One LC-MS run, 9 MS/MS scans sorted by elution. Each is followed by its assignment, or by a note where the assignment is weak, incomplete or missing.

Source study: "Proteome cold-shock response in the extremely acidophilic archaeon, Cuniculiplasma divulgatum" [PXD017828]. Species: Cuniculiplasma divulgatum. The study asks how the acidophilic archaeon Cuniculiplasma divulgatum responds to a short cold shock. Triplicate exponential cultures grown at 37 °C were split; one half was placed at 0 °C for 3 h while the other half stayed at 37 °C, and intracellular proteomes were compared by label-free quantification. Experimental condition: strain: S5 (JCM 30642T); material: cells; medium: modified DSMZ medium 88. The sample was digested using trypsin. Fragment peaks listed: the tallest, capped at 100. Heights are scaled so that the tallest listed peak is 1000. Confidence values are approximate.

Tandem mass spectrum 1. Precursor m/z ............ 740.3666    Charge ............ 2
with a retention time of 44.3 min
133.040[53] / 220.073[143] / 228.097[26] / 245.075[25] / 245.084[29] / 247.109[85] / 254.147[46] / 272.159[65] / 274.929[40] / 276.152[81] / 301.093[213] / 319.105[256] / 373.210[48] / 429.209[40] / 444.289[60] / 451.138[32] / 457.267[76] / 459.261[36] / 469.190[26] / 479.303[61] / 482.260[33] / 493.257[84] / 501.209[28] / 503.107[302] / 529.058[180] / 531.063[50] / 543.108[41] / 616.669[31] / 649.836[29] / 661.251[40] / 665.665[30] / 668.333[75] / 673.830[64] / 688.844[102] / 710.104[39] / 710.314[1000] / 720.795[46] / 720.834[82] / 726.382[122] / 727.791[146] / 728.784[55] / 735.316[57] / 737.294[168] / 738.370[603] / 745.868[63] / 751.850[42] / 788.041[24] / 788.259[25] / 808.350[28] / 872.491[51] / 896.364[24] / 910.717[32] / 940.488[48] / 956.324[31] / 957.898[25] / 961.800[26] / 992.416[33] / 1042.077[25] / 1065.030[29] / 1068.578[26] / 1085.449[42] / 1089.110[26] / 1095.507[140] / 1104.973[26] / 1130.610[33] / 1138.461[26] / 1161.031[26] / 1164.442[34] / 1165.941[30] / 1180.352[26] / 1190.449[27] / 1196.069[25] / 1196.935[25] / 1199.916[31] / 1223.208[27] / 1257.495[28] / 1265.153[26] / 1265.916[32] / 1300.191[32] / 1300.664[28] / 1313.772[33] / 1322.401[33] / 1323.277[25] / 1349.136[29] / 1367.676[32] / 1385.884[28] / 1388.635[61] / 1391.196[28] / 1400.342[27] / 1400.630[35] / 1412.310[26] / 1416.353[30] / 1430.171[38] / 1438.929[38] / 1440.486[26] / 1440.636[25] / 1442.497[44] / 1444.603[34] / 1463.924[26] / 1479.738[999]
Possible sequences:
1. IASISSYEQQPEK: 90%
Formula: C64H102N16O24; Precursor mass error: -4.5 ppm; Cleavages seen: 4 of 12; Species: Cuniculiplasma divulgatum
Annotation:
prec 1479.738
y9 1095.507
y2 276.152
b3 272.159
y3 373.210
b3-H2O 254.147

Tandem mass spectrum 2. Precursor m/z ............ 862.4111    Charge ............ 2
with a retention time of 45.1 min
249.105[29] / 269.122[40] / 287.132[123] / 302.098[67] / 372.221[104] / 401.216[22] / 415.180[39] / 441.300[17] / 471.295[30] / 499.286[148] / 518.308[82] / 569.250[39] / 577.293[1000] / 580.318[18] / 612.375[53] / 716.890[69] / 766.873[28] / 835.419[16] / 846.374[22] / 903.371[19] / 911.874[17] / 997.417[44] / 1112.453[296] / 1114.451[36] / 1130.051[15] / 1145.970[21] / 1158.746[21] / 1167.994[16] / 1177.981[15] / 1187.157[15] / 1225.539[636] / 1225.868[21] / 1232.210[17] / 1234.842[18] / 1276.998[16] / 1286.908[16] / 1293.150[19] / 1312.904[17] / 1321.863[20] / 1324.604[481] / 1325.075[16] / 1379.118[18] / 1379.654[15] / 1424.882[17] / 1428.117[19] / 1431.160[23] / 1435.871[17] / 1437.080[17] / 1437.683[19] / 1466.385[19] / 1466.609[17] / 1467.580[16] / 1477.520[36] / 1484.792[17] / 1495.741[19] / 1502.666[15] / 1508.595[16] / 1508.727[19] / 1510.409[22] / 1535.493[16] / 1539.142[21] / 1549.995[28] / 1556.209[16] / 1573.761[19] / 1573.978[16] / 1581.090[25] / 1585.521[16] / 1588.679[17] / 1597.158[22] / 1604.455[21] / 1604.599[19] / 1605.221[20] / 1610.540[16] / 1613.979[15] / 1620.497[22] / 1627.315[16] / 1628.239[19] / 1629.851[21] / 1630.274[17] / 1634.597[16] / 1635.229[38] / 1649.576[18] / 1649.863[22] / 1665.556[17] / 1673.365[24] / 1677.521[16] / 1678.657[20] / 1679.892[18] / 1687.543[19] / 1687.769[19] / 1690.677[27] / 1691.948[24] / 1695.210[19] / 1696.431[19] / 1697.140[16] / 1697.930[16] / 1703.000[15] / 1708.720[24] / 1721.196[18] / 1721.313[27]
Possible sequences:
1. ATNIVIDNNGEYSEGK: 90%
Formula: C72H114N20O29; Precursor mass error: +0.9 ppm; Cleavages seen: 5 of 15; Species: Cuniculiplasma divulgatum
Annotation:
y11 1225.539
y12 1324.604
y10 1112.453
b5 499.286
b3 287.132
b6 612.375
y9 997.417
b3-H2O 269.122
a5 471.295
y13 1437.683
b14-H2O 1502.666

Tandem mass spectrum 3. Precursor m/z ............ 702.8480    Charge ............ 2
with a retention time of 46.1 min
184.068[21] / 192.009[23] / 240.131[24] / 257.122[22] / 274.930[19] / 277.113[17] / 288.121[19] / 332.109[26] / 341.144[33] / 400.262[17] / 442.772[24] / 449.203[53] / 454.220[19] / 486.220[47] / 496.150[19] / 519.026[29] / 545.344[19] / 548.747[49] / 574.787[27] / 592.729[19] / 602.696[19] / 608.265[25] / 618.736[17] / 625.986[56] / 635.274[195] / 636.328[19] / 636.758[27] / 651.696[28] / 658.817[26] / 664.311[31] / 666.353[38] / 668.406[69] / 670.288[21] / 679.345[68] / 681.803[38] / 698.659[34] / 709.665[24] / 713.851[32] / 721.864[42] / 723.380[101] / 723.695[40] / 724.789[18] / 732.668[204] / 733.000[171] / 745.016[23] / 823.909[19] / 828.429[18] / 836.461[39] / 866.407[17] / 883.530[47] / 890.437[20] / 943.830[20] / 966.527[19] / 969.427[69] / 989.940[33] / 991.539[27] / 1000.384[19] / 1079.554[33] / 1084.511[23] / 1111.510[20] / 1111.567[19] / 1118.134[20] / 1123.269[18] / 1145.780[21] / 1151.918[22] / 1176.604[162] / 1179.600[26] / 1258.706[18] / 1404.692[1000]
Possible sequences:
1. NNPDQIISYQGR: 90%
Formula: C59H93N19O21; Precursor mass error: +1.5 ppm; Cleavages seen: 4 of 11; Species: Cuniculiplasma divulgatum
Annotation:
prec 1404.692
y10 1176.604
y6 723.380
y7 836.461
y9 1079.554
b6-H2O 664.311

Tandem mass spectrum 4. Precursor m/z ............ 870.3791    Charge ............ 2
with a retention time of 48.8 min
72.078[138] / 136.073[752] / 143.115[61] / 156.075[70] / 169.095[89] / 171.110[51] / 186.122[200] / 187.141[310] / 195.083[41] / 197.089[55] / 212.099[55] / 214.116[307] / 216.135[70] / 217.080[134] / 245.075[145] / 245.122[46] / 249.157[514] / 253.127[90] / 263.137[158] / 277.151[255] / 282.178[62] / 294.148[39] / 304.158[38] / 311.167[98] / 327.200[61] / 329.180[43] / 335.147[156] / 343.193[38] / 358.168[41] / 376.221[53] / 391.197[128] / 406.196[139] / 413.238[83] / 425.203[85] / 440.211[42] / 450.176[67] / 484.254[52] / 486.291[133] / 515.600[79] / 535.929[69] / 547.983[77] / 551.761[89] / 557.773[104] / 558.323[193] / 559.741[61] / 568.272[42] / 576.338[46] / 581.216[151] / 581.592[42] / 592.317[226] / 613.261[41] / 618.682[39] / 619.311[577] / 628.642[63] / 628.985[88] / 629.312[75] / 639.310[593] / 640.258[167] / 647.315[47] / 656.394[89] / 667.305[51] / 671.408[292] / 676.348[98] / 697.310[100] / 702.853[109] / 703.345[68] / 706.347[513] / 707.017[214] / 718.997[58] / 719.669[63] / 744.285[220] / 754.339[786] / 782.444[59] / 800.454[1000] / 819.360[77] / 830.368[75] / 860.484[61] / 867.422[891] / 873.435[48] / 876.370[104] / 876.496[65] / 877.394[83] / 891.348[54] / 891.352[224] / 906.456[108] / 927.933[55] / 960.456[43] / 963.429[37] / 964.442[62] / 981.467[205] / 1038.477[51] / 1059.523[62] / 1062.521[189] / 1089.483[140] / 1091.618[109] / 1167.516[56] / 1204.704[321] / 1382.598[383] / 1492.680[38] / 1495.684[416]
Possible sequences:
1. DELSQEAHYYAEER: 90%
Formula: C74H106N20O29; Precursor mass error: +0.1 ppm; Cleavages seen: 7 of 13; Species: Cuniculiplasma divulgatum
Annotation:
imm(Y) 136.073
y12 1495.684
y11 1382.598
b2 245.075
a2 217.080
y6 830.368
y9 1167.516
y5 667.305
y8 1038.477
b3 358.168
y2 304.158

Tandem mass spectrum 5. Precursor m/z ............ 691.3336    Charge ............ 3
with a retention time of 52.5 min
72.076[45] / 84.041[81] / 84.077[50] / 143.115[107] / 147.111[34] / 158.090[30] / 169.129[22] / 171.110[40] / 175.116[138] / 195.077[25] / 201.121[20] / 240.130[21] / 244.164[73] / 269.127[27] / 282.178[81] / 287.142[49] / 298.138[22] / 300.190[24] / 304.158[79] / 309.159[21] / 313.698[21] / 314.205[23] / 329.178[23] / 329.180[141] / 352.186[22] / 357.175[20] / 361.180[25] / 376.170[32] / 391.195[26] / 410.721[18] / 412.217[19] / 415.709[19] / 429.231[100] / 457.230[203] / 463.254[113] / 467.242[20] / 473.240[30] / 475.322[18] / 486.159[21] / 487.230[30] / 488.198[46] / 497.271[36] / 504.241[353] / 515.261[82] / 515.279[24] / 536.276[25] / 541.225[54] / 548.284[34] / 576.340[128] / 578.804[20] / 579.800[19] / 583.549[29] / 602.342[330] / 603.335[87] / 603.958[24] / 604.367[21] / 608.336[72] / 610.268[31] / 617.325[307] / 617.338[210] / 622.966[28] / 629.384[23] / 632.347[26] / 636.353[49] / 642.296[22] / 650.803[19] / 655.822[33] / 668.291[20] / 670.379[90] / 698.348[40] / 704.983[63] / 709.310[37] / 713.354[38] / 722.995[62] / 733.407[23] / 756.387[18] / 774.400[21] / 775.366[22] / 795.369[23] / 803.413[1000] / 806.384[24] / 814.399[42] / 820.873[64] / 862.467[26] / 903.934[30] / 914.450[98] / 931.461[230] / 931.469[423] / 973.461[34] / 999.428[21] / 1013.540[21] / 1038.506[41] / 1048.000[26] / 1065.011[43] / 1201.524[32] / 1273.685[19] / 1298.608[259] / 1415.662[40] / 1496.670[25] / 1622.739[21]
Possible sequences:
1. GNSLSTTIPNNPTGDLEGER: 90%
Formula: C84H138N26O35; Precursor mass error: -1.4 ppm; Cleavages seen: 7 of 19
Annotation:
y12 1298.608
y1 175.116
y2 304.158
y9 973.461
y11 1201.524
y9(2+) 487.230
y1-NH3 158.090
y3 361.180
y7 775.366
b8 774.400
b8-H2O 756.387

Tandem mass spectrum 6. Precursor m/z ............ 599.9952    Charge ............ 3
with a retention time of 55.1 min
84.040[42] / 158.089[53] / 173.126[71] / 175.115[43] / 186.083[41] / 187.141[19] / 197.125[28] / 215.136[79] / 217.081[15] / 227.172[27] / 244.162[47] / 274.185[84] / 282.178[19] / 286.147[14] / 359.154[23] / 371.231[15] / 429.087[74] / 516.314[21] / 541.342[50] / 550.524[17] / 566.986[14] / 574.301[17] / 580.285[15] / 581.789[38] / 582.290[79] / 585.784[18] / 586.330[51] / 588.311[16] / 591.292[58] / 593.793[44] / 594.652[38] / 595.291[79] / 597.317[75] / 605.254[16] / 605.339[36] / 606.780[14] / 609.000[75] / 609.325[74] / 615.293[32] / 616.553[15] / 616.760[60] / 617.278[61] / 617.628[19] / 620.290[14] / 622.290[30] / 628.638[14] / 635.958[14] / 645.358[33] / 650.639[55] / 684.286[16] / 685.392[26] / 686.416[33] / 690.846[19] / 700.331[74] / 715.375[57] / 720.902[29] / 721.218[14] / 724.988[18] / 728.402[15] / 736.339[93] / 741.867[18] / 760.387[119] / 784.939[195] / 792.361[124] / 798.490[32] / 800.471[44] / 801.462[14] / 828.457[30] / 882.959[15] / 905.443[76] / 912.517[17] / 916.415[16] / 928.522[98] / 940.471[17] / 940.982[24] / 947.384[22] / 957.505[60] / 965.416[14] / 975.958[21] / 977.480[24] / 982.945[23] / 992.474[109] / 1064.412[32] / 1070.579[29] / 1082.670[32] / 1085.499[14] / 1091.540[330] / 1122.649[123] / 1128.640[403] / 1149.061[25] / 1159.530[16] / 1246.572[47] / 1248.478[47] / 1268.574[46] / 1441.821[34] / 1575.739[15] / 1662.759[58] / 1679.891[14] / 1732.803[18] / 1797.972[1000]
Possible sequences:
1. TQQASVLIEIEGERPK: 90%
Formula: C77H132N22O27; Precursor mass error: +0.3 ppm; Cleavages seen: 9 of 15; Species: Cuniculiplasma divulgatum
Annotation:
prec 1797.972
y14(2+) 784.939
y8 957.505
y6 715.375
y5 586.330
y2 244.162
y7 828.457
y13(2+) 720.902
y9 1070.579
y12(2+) 685.392
y8-NH3 940.471
b7 728.402
y15-NH3 1679.891

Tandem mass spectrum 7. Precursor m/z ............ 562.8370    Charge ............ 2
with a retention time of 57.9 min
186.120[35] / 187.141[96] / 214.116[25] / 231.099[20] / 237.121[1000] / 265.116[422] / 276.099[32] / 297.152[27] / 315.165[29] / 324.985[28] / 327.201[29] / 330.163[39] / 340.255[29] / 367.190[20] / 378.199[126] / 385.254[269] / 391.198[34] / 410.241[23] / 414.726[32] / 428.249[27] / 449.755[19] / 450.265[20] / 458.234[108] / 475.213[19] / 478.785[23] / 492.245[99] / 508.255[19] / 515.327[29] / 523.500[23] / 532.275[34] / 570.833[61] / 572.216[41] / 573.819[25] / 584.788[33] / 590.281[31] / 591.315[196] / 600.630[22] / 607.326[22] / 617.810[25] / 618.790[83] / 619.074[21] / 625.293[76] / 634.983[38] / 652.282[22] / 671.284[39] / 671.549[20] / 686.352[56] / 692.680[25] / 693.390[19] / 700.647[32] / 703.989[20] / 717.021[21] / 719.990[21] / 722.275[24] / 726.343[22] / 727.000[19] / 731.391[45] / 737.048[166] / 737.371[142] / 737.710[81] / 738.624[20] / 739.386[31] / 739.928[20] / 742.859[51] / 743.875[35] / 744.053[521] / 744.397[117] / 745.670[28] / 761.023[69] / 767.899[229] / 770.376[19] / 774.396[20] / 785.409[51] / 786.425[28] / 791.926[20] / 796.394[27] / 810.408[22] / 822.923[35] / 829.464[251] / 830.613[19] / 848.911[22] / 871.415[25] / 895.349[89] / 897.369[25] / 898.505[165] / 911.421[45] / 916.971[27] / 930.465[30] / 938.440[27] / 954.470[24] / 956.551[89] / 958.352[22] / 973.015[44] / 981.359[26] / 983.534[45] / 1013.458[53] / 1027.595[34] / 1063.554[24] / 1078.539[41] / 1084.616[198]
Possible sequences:
1. IIIVLDPADR: 90%
Formula: C51H89N13O15; Precursor mass error: -0.6 ppm; Cleavages seen: 4 of 9; Species: Cuniculiplasma divulgatum
Annotation:
y8 898.505
y4 458.234
y6 686.352
y7 785.409
b3 340.255
y8(2+) 449.755

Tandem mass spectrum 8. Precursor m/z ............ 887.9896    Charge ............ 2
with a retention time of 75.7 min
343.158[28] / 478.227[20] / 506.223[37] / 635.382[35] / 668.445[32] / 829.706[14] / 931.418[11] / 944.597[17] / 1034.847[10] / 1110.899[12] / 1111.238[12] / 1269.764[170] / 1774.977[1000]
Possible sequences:
1. INDYPVELYPVALLR: 90%
Formula: C84H131N19O23; Precursor mass error: -1.1 ppm; Cleavages seen: 4 of 14; Species: Cuniculiplasma divulgatum
Annotation:
prec 1774.977
y11 1269.764
b4 506.223
y11(2+) 635.382
y6 668.445
b3 343.158
a4 478.227
y8 944.597

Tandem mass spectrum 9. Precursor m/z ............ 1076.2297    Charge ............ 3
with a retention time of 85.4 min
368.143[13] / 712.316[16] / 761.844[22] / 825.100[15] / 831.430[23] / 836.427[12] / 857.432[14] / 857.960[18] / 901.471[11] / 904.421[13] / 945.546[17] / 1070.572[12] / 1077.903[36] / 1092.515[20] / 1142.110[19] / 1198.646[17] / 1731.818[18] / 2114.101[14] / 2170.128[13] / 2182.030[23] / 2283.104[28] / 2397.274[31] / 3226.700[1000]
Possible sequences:
1. ISADGVVEKPDVVGAIFGQTEGLLGEELDLR: 60%
2. something unlisted: 40%
Annotation:
prec 3226.700
y7 831.430
b23(2+) 1142.110
b24(2+) 1198.646
b22 2170.128
prec-NH3(3+) 1070.572